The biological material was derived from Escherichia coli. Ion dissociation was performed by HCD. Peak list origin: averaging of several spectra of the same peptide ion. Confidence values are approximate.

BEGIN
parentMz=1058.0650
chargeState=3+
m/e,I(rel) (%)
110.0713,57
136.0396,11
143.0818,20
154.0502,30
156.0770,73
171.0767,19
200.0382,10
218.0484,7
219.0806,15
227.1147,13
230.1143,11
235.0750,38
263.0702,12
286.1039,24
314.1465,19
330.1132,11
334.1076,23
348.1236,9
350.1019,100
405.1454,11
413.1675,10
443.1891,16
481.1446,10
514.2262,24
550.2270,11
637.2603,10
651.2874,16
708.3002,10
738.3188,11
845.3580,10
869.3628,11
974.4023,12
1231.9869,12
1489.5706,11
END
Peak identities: immonium H 110.0713, y1 156.0770, b2-CH4SO 171.0767, internal MS 219.0806, y2 227.1147, internal TQ 230.1143, b2 235.0750, internal M[+15.9949]D 263.0702, b3-CH4SO 286.1039, y3 314.1465, internal DMT-H2O 330.1132, internal DMS 334.1076, internal DMT 348.1236, b3 350.1019, internal PEGE 413.1675, y4 443.1891, b4 481.1446, y5 514.2262, internal PEGEH 550.2270, internal PEGEHS 637.2603, y6 651.2874, y7 738.3188, y8 869.3628, y23++ 1231.9869, y14 1489.5706
Best candidate: SM[+15.9949]DMTQPEGEHSAHEGMEGMDMSHAESAH
Confidence in the match: 60%
Competing matches: SMDM[+15.9949]TQPEGEHSAHEGMEGMDMSHAESAH [30%]
The site of the modification is ambiguous.
Protein match: Cytochrome bo(3) ubiquinol oxidase subunit 2 (cyoA, P0ABJ1)
Location: 287-315
Species: Escherichia coli